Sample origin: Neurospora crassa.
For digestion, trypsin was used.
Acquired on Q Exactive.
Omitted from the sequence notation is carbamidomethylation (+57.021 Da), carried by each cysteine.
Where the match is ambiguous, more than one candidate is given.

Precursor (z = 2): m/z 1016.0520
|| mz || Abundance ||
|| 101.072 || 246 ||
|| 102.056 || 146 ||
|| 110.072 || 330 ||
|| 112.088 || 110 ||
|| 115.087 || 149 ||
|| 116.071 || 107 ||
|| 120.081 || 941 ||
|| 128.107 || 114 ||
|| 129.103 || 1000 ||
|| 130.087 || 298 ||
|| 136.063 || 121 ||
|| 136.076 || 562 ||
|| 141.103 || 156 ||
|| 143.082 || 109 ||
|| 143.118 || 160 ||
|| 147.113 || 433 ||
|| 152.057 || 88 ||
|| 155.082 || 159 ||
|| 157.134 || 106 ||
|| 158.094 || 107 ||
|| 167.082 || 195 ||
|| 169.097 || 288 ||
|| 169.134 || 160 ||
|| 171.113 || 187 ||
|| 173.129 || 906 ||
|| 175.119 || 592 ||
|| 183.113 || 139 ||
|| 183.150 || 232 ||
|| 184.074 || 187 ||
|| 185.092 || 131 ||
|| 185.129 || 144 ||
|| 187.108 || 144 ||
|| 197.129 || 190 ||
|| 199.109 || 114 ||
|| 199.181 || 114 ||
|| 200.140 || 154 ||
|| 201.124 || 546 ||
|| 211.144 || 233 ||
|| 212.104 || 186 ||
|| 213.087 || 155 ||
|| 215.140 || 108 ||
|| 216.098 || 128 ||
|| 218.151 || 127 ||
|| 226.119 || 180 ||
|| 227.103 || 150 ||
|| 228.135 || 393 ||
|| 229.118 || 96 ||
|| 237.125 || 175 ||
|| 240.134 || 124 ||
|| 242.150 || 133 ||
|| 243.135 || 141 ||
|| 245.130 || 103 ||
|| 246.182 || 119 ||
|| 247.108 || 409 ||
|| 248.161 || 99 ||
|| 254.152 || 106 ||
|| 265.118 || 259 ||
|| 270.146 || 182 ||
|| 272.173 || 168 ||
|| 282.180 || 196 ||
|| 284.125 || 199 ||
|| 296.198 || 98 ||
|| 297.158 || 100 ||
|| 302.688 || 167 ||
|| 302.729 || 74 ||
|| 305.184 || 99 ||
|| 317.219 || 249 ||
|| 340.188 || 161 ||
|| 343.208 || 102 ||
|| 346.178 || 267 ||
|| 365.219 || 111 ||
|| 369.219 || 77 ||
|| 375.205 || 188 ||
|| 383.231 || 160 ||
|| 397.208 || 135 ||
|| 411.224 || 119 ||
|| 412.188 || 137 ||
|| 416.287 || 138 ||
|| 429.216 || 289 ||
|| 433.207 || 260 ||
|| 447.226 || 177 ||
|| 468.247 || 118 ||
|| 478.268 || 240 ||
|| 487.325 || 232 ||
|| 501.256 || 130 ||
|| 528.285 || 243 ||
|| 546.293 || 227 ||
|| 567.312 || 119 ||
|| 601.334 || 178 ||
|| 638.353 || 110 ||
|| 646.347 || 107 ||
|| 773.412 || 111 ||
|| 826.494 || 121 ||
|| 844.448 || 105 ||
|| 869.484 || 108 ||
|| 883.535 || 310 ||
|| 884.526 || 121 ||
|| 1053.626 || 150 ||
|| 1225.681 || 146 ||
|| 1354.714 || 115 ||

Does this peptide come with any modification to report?
No, nothing to report.

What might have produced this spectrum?
YTVSLIEGDGIGPEIAVAVK (99%)

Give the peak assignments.
129.103 (y1-H2O), 136.076 (imm. Y), 147.113 (y1), 247.108 (b2-H2O), 228.135 (GIG internal), 883.535 (y9), 130.087 (y1-NH3), 346.178 (b3-H2O), 433.207 (b4-H2O), 265.118 (b2), 317.219 (y3), 487.325 (y5), 546.293 (b5-H2O), 284.125 (GPE internal), 237.125 (a2), 340.188 (PEI internal), 1053.626 (y11), 102.056 (imm. E), 1225.681 (y13), 416.287 (y4), 397.208 (IGPE internal), 242.150 (AVA internal), 826.494 (y8), 246.182 (y2), 411.224 (PEIA internal), 1354.714 (y14)

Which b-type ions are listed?
b2.

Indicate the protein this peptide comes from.
Isocitrate dehydrogenase [NAD] subunit 2, mitochondrial (tca-4, Q7S9K8), residues 49 to 68.